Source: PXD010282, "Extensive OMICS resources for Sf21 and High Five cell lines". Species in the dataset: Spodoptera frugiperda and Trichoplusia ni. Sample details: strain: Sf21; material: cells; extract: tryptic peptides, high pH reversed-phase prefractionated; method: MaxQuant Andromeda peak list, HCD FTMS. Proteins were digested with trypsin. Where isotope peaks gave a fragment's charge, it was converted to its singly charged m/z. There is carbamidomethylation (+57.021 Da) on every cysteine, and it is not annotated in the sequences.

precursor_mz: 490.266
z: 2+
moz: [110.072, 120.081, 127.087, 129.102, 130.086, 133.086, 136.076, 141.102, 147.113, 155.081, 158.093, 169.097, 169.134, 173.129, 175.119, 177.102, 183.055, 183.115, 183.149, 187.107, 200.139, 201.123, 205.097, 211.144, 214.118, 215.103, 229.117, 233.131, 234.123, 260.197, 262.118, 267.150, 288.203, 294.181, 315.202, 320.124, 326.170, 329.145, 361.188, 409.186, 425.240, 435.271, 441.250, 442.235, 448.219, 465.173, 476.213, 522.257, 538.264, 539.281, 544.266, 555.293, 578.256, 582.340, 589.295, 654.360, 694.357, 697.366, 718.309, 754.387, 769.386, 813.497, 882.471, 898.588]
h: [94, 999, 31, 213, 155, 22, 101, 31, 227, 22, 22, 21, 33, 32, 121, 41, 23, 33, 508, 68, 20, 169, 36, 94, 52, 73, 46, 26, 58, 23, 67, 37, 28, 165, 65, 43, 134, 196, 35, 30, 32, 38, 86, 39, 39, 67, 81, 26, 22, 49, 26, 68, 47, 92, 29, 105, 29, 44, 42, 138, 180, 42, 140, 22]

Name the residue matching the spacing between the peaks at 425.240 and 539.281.
Here the gap is 114.041, a match for asparagine (N) with its residue mass of 114.043.

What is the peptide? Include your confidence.
PLDVNFFK
ID confidence: 99%
Not ruled out: none close

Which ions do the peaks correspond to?
F immonium 120.081, a_2+ 183.149, y_1+ 147.113, y_1-H2O+ 129.102, internal-DVN 329.145, y_6+ 769.386, internal-LD-CO 201.123, y_2+ 294.181, y_1-NH3+ 130.086, y_7+ 882.471, b_3+ 326.170, y_5+ 654.360, b_2+ 211.144, y_3+ 441.250, internal-DVNF 476.213, internal-DV 215.103, internal-DV-CO 187.107, y_4+ 555.293, internal-NF 262.118, internal-NF-CO 234.123, internal-VN 214.118, b_5+ 539.281, internal-LD 229.117, internal-VNF 361.188, b_4+ 425.240, internal-NFF 409.186, b_5-NH3+ 522.257, y_4-NH3+ 538.264

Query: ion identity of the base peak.
m/z 120.081 is F immonium: the immonium ion of phenylalanine.

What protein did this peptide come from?
Calpain-A isoform X1 (LOC118276629, A0A9R0DYT5, Spodoptera frugiperda), residues 638 to 645 (other genes whose proteins hold it: 1).

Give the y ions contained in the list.
y1, y2, y3, y4, y5, y6 and y7.

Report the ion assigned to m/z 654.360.
It is y_5+ at m/z 654.360: the last 5 residues (VNFFK), charge 1+.